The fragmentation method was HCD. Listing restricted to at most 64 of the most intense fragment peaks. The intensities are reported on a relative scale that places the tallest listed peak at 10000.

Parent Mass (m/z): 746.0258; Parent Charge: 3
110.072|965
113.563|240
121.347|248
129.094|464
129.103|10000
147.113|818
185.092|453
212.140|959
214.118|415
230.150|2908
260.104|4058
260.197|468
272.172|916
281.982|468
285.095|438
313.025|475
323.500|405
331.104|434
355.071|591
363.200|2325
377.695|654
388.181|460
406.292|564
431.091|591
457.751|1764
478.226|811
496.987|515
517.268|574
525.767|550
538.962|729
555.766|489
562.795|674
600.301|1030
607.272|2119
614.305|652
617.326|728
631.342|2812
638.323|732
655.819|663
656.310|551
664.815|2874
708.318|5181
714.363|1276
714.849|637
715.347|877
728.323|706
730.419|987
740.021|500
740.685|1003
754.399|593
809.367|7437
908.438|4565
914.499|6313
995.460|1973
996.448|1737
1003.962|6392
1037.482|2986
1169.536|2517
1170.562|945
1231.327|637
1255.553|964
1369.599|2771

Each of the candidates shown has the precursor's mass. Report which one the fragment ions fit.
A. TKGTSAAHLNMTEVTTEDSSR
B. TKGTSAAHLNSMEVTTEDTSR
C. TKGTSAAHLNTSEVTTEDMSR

Select B (TKGTSAAHLNSMEVTTEDTSR). Matched b and y ions stand at 7 for A, 17 for B and 7 for C.

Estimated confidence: 99%
Fragment annotation: 110.07: imm. H | 212.14: b2-H2O | 230.15: b2 | 363.20: y3 | 377.70: b8²⁺ | 478.23: y4 | 525.77: b11-H2O²⁺ | 600.30: b12²⁺ | 607.27: y5 | 617.33: b7 | 655.82: b13-H2O²⁺ | 656.31: b13-NH3²⁺ | 664.82: b13²⁺ | 708.32: y6 | 714.36: b14²⁺ | 740.02: prec-H2O³⁺ | 754.40: b8 | 809.37: y7 | 908.44: y8 | 995.46: y19-NH3²⁺ | 1003.96: y19²⁺ | 1037.48: y9 | 1255.55: y11 | 1369.60: y12